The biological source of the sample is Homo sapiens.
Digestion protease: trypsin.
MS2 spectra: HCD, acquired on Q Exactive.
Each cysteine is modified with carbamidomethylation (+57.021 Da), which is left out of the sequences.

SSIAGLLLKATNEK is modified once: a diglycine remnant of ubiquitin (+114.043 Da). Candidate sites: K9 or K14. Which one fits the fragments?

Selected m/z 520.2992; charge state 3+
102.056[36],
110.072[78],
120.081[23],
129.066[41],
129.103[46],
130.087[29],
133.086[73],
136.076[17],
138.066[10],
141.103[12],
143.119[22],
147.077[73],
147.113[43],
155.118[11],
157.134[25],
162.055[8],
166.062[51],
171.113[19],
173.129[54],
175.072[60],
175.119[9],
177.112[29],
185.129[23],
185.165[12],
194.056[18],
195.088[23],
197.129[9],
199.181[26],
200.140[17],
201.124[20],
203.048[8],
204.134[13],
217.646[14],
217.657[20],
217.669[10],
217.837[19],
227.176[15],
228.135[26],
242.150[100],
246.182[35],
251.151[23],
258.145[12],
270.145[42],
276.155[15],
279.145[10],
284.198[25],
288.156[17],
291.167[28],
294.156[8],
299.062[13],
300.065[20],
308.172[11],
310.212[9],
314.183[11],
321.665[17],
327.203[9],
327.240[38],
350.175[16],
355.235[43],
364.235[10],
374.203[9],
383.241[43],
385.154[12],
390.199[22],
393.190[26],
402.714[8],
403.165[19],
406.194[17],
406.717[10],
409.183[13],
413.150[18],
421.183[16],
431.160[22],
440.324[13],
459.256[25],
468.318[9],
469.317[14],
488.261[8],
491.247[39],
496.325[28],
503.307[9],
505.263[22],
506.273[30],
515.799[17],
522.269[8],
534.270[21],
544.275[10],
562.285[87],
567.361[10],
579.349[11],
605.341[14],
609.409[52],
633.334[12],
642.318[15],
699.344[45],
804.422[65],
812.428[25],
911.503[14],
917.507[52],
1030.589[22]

K9 is the site: SSIAGLLLK(+114.04)ATNEK. Looking at y1 at 147.113, y4 at 491.247 and y5 at 562.285, the match is with K9, not with K14.

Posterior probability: 0.99
What each peak is: y1 at 147.113; y2 at 276.155; y3 at 390.199; y4 at 491.247; y5 at 562.285; y6 at 804.422; y6^2 at 402.714; y7 at 917.507; y7^2 at 459.256; y8 at 1030.589; y8^2 at 515.799; b2 at 175.072; b3 at 288.156; y1-H2O at 129.103; y1-NH3 at 130.087; y2-H2O at 258.145; y5-H2O at 544.275; b3-H2O at 270.145; a2 at 147.077; int IAG at 242.150; int GLL at 284.198; int IAGL at 355.235; int LLK(+114.04) at 469.317; E immonium at 102.056